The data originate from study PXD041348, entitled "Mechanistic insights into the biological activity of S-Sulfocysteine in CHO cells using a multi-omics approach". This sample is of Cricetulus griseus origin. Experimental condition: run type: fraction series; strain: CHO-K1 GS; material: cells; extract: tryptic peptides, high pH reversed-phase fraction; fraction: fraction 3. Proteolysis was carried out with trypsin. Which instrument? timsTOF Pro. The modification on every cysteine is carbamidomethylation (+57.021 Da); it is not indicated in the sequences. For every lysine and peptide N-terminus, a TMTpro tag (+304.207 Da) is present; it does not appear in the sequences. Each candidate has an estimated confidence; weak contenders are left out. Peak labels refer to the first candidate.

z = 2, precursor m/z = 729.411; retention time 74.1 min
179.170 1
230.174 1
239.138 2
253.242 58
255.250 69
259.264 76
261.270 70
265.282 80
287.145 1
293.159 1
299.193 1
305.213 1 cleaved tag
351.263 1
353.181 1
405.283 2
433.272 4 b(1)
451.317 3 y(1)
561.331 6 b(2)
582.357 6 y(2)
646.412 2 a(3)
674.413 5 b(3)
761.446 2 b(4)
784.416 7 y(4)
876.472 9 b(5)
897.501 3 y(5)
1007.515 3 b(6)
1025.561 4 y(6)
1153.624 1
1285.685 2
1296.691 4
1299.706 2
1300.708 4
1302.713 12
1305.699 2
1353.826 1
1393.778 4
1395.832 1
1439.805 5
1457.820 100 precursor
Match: QQLSDMK
Estimated confidence: fairly confident
Also possible: none
Modifications: only the fixed ones
Backbone bonds with an ion: 6 of 6
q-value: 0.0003
Order not fixed by the main ion series: none